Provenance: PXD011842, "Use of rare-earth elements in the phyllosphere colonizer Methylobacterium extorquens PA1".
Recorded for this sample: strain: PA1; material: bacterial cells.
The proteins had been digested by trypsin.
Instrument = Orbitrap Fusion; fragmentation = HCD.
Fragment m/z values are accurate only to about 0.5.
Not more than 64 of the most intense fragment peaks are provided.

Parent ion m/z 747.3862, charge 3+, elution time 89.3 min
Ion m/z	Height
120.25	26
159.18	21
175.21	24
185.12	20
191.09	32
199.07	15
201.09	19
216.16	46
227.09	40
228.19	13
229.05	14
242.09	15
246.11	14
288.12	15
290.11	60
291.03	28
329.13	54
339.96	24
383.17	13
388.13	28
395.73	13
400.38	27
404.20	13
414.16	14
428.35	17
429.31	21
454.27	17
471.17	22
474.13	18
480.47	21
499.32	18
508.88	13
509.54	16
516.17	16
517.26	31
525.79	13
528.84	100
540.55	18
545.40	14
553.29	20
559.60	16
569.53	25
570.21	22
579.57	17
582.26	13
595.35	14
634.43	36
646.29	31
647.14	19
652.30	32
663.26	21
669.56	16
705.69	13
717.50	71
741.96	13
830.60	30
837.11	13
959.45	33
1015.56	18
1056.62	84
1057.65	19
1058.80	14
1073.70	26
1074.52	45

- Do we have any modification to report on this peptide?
  No, none to report.

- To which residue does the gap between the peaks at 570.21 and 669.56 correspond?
  Gap: 99.35 | Match: valine (V) | Residue mass: 99.07

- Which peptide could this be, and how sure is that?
  * TNLVAAVIDGETPEIAEEAAAR 99%

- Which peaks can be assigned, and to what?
  y3++ = 159.18, y1 = 175.21, b2-NH3 = 199.07, b2 = 216.16, y2-NH3 = 229.05, y2 = 246.11, b3 = 329.13, y4 = 388.13, b4 = 428.35, y9++ = 480.47, b5 = 499.32, y5 = 517.26, y10++ = 528.84, b6-NH3 = 553.29, b6 = 570.21, y11++ = 579.57, y6 = 646.29, b7 = 669.56, y7 = 717.50, y8 = 830.60, y9 = 959.45, y10 = 1056.62, y10 13C = 1057.65

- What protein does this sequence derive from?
  Hopanoid biosynthesis-associated RND transporter HpnN (BK022_15480, A0A1S1P2Q0), residues 66 to 87 (other genes whose proteins hold it: 1).

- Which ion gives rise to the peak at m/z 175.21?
  Ion: y1. m/z: 175.21. Corresponds to the last residue (R), charge 1+.

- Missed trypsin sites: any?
  Zero missed sites.